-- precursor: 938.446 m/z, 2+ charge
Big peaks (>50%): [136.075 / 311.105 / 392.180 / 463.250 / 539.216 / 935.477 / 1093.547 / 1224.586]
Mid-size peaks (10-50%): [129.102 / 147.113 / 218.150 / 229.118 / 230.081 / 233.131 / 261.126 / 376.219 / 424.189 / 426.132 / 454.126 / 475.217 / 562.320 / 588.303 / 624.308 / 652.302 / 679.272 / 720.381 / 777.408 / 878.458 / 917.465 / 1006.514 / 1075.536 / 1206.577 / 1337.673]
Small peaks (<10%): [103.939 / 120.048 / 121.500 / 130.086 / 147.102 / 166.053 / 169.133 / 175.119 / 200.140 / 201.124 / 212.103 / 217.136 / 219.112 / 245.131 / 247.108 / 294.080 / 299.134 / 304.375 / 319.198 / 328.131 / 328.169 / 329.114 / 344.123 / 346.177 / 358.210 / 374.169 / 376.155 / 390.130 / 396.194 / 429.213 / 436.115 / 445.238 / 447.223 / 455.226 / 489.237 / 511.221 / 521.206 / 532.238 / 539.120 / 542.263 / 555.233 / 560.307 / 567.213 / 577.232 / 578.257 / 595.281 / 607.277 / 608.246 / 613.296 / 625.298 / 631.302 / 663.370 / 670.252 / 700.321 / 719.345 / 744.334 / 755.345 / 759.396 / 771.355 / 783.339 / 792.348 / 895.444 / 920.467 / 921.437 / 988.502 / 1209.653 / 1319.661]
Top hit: LDYM(ox)IMSAGTGGTVSGTAK
Confidence: high, 99%
Other candidates: none found
PTMs: oxidation on M4
Theoretical neutral mass: 1874.8754 Da
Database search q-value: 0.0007
Observed mass: 1874.877 Da
Residues the ladder does not order: L1-D2
Fragment matches: [(539.216, "b4"), (1093.547, "y13"), (935.477, "y11"), (1224.586, "y14"), (392.180, "b3"), (136.075, "imm Y"), (311.105, "int YM(ox)"), (463.250, "y5"), (1006.514, "y12"), (426.132, "int DYM(ox)"), (777.408, "y9"), (1337.673, "y15"), (424.189, "int YM(ox)I"), (376.219, "y4"), (652.302, "b5"), (233.131, "int M(ox)I-CO"), (878.458, "y10"), (261.126, "int M(ox)I"), (624.308, "a5"), (588.303, "b5-CH4SO"), (147.113, "y1"), (562.320, "y6"), (720.381, "y8"), (1075.536, "y13-H2O"), (1206.577, "y14-H2O"), (229.118, "b2"), (129.102, "y1-H2O"), (917.465, "y11-H2O"), (218.150, "y2"), (475.217, "b4-CH4SO"), (521.206, "b4-H2O"), (719.345, "b6-CH4SO"), (130.086, "y1-NH3"), (663.370, "y7"), (988.502, "y12-H2O"), (319.198, "y3"), (783.339, "b6"), (445.238, "y5-H2O"), (217.136, "int IM-CO"), (511.221, "a4"), (759.396, "y9-H2O"), (374.169, "b3-H2O"), (1319.661, "y15-H2O"), (755.345, "a6"), (201.124, "a2"), (245.131, "int IM"), (200.140, "y2-H2O"), (358.210, "y4-H2O"), (555.233, "int YM(ox)IM")]

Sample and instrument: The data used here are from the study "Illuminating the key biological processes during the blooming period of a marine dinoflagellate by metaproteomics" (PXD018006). Source organism: Prorocentrum donghaiense. Experimental condition: material: cells (field phytoplankton); setting: coastal sea, dinoflagellate bloom area; extract: tryptic peptides, high-pH reversed-phase fraction. The digest was prepared with trypsin. Mass spectrometer: Q Exactive HF. Fragmentation method: HCD.